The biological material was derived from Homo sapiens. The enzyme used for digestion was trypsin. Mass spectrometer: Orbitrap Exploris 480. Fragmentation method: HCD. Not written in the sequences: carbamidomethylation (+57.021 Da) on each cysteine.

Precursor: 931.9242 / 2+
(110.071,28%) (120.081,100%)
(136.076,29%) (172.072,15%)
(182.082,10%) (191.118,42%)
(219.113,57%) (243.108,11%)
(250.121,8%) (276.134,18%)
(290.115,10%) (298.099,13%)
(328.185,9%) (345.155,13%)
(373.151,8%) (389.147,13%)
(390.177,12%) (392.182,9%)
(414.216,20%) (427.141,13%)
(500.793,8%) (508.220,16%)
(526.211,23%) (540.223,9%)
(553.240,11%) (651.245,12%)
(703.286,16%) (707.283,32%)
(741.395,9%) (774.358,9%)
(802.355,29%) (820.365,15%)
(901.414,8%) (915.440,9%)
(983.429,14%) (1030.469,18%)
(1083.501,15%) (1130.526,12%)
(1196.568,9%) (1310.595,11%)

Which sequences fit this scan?
FAGNYDLVYLHCEVY (prob. 99%)

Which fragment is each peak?
ion	m/z
y1	182.082
y5	707.283
y6	820.365
y7	983.429
b2	219.113
b3	276.134
b4	390.177
b5	553.240
y3-H2O	392.182
y6-H2O	802.355
b4-NH3	373.151
b6-NH3	651.245
a2	191.118
internal GN	172.072
internal AGN	243.108
internal HC	298.099
internal DLV	328.185
internal CEV	389.147
internal YLH	414.216
internal HCE	427.141
internal HCEV	526.211
internal LHCE	540.223
imm. H	110.071
imm. F	120.081
imm. Y	136.076

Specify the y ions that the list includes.
y1, y5, y6 and y7.

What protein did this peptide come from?
Uromodulin (UMOD, P07911), residues 555 to 569.

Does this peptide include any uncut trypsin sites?
No site was missed.